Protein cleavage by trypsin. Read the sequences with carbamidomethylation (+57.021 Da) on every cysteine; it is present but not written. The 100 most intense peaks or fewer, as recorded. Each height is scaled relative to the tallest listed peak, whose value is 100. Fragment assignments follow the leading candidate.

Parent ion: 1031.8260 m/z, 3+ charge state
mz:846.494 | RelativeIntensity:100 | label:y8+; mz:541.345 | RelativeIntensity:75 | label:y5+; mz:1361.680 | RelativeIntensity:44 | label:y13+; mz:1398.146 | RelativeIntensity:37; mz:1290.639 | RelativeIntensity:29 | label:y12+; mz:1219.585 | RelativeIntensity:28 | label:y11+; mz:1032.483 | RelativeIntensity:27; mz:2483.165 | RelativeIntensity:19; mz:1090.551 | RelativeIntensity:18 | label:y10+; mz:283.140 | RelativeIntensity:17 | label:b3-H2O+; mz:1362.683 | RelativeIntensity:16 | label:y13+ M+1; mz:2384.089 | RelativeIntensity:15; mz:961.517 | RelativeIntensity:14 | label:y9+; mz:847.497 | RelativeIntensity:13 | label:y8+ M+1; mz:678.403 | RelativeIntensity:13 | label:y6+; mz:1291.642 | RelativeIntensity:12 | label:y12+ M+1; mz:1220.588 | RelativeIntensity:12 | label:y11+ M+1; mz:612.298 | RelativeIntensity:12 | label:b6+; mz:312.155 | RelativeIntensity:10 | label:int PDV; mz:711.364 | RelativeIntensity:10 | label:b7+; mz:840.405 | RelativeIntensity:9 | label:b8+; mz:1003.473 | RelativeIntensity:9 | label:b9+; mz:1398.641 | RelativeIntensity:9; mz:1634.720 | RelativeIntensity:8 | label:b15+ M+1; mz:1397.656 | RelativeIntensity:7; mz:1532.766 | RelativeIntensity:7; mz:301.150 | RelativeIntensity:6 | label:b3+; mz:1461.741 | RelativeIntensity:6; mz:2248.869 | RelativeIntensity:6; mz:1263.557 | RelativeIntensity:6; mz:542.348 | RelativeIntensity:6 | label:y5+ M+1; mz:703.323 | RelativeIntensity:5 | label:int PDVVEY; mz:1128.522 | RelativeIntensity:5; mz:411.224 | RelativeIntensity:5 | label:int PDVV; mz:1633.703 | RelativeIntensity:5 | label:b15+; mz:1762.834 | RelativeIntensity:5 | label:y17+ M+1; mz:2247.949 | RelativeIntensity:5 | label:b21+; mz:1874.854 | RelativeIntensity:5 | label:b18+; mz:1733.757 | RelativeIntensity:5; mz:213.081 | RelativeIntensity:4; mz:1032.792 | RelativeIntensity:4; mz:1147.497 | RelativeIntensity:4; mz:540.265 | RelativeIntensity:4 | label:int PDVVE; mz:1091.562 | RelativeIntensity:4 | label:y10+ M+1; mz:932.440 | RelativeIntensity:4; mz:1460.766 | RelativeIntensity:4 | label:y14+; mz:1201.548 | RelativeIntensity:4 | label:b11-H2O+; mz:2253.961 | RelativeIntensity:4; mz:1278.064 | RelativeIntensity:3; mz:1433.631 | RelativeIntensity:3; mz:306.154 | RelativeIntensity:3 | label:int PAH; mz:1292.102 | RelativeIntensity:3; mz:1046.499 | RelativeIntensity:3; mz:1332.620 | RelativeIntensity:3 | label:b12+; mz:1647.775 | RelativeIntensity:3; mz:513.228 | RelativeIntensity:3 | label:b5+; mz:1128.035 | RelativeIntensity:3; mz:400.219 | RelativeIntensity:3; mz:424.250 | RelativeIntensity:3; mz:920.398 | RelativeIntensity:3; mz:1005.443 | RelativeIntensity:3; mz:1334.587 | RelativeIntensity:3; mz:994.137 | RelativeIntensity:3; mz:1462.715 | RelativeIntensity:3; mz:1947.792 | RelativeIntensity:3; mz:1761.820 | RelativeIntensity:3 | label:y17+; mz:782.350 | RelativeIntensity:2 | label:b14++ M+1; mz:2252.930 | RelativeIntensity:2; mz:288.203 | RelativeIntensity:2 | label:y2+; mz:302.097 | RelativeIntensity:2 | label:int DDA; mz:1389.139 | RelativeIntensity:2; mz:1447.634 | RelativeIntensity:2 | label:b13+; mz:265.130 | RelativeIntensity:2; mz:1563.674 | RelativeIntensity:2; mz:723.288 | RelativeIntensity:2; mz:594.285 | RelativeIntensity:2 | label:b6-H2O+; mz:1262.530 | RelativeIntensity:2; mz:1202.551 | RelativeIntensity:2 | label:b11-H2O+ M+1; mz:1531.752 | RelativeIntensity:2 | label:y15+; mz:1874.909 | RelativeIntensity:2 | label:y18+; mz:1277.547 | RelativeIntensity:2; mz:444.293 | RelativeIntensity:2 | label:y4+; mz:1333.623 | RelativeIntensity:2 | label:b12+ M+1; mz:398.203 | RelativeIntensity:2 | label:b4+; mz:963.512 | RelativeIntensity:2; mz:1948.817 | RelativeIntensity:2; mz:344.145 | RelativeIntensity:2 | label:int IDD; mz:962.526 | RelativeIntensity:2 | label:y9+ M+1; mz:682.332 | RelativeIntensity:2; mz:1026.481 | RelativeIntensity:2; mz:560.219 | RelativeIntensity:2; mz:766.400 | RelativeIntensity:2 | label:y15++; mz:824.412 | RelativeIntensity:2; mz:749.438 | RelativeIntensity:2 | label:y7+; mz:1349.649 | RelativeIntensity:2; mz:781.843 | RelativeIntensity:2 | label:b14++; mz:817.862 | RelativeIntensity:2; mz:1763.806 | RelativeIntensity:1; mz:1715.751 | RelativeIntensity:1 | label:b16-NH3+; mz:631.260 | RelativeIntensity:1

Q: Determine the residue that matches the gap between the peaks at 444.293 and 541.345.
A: The difference is 97.052, which corresponds to proline (P), residue mass 97.053.

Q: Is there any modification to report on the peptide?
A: Yes, modified as follows: deamidation on N1.

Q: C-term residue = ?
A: Arginine (R)

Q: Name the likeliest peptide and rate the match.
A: N[Deamidated]GKPDVVEYSEIDDAVAAEEDPAHPGVLR
Confidence in the match: 98%
Alternative assignments: -

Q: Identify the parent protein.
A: UDP-N-acetylglucosamine diphosphorylase (SMACR_12608, A0A8S9A7S6), residues 305 to 333.

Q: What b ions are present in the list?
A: b3, b4, b5, b6, b7, b8, b9, b12, b13, b14, b15, b18 and b21.

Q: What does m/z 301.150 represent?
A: The ion at m/z 301.150 is b3+, corresponding to the first 3 residues (NGK), charge 1+.